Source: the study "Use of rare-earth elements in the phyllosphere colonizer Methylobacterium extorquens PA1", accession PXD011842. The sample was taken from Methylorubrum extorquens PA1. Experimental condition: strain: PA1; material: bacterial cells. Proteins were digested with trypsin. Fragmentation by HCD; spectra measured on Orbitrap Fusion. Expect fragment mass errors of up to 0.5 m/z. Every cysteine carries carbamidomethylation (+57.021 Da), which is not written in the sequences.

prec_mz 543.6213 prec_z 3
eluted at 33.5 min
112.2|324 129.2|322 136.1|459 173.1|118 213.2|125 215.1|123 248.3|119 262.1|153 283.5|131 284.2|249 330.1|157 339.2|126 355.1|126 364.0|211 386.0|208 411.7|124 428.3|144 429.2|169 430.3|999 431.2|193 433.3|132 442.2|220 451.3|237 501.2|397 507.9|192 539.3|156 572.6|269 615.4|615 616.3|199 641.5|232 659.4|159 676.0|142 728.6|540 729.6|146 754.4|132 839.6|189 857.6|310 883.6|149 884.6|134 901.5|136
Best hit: QKVSESIEINAPADK - secure, 99%
Monoisotopic mass: 1627.8417 Da | Explained intensity: 51% | Bond coverage: 7 of 14 | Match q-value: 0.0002 | Neutral mass: 1627.842 Da | Stretches of unproven order: Q1-S6, P12-A13, D14-K15
Peak assignments:
112.2|324[unknown] 129.2|322[b(2) 2+ or y(1)-H2O] 136.1|459[unknown] 173.1|118[unknown] 213.2|125[unknown] 215.1|123[unknown] 248.3|119[unknown] 262.1|153[y(2)] 283.5|131[unknown] 284.2|249[unknown] 330.1|157[unknown] 339.2|126[unknown] 355.1|126[unknown] 364.0|211[unknown] 386.0|208[unknown] 411.7|124[unknown] 428.3|144[unknown] 429.2|169[y(8) 2+] 430.3|999[y(4)] 431.2|193[y(4) M+1] 433.3|132[unknown] 442.2|220[unknown] 451.3|237[b(8) 2+] 501.2|397[y(5)] 507.9|192[b(9) 2+] 539.3|156[unknown] 572.6|269[unknown] 615.4|615[y(6)] 616.3|199[y(6) M+1] 641.5|232[unknown] 659.4|159[b(6)] 676.0|142[unknown] 728.6|540[y(7)] 729.6|146[y(7) M+1] 754.4|132[unknown] 839.6|189[unknown] 857.6|310[y(8)] 883.6|149[unknown] 884.6|134[unknown] 901.5|136[b(8)]